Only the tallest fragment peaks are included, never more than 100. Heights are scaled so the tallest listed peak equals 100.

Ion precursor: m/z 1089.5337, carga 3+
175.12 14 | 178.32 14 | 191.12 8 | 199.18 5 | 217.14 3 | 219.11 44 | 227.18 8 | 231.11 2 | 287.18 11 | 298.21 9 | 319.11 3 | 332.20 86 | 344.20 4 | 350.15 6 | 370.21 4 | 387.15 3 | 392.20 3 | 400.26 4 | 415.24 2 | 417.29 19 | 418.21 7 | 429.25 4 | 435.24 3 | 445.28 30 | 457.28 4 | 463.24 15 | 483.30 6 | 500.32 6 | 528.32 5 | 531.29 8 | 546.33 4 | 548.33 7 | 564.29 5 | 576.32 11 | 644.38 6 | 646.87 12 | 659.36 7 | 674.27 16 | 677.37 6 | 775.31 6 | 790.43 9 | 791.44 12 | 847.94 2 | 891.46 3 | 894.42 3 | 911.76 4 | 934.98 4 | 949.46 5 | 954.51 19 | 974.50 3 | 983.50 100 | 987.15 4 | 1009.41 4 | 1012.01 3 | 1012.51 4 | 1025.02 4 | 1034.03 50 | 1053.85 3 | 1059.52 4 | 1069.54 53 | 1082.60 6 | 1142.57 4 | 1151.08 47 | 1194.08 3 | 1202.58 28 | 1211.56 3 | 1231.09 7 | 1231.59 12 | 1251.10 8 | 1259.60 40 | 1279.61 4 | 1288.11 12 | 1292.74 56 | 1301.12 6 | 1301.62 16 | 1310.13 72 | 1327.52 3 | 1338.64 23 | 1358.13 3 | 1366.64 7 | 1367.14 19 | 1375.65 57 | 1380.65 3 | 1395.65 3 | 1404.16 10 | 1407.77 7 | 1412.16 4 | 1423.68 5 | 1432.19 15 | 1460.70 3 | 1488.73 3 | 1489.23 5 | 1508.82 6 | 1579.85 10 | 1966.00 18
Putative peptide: FALLM[Oxidation]TNC[Carbamidomethyl]YATPSSNATDPLKYFIIQDR
Posterior probability: 0.50
Runners-up: FALLMTNC[Carbamidomethyl]YATP[Oxidation]SSNATDPLKYFIIQDR (prob. 0.45)
Labelled peaks, assuming the first:
175.12  y1
191.12  a2
219.11  b2
298.21  ALL internal
332.20  b3
417.29  a4
418.21  y3
445.28  b4
528.32  b5-64
531.29  y4
644.38  y5
646.87  y10(2+)
790.43  y13(2+)
791.44  y6
954.51  y7
974.50  y17-17(2+)
1025.02  y18-17(2+)
1082.60  y8
1292.74  y10
1407.77  y11
1489.23  b26(2+)
1508.82  y12
1579.85  y13

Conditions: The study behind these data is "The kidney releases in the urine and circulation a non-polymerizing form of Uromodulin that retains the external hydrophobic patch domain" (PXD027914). The biological source of the sample is Homo sapiens. Recorded for this sample: method: Orbitrap Fusion Lumos, trypsin digest, EThcD. For digestion, trypsin was used. Fragmentation used: HCD.